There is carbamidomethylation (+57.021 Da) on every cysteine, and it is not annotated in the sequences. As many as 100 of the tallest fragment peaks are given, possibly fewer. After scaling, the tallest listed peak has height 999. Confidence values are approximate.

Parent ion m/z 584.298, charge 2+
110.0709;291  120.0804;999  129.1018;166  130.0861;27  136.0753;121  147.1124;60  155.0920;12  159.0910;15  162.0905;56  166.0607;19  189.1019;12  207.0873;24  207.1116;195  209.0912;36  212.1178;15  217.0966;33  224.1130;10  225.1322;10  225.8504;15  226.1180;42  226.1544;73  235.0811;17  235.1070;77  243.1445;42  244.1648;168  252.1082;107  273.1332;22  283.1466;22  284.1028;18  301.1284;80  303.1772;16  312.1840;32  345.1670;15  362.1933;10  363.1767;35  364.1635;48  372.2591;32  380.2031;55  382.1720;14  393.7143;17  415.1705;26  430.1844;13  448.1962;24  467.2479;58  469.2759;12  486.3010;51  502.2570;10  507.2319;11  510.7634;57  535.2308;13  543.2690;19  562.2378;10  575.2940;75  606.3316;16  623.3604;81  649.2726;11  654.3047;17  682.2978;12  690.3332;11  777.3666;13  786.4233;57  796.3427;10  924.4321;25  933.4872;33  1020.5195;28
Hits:
#1 FSFYHNKPK, very strong, 99%
Modified residues: none | Chemical formula: C57H78N14O13 | Explained intensity: 88% | From protein: Actin-related protein 5 (ACTR5, Q9H9F9) | Protein positions: 169-177 | Peptide ends: one end was not made by the enzyme
Interpreted peaks: {"H immonium": 110.0709, "F immonium": 120.0804, "y1-H2O": 129.1018, "y1-NH3": 130.0861, "Y immonium": 136.0753, "y1": 147.1124, "a2": 207.1116, "b2-H2O": 217.0966, "internal HN-CO": 224.1130, "y2-H2O": 226.1544, "b2": 235.1070, "internal NK": 243.1445, "y2": 244.1648, "internal HN": 252.1082, "internal YH-CO": 273.1332, "internal YH": 301.1284, "y5++": 312.1840, "b3-H2O": 364.1635, "y3": 372.2591, "internal HNK": 380.2031, "b3": 382.1720, "y6++": 393.7143, "internal YHN": 415.1705, "internal FYH": 448.1962, "y7++": 467.2479, "y4-NH3": 469.2759, "y4": 486.3010, "y8-NH3++": 502.2570, "y8++": 510.7634, "internal SFYH": 535.2308, "internal YHNK": 543.2690, "internal FYHN": 562.2378, "parent-H2O++": 575.2940, "y5-NH3": 606.3316, "y5": 623.3604, "a5": 654.3047, "b5": 682.2978, "y6": 786.4233, "b6": 796.3427, "b7": 924.4321, "y7": 933.4872, "y8": 1020.5195}

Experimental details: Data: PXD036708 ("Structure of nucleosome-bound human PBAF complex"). The sample was obtained from Homo sapiens. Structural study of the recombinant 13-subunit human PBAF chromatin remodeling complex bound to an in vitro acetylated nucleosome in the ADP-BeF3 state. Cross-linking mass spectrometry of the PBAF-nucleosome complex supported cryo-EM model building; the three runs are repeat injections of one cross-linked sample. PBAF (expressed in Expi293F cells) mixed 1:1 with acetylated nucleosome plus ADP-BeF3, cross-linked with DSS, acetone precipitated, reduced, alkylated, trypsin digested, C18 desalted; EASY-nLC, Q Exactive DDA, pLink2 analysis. Protein digestion was performed with trypsin. Acquisition: HCD on Q Exactive.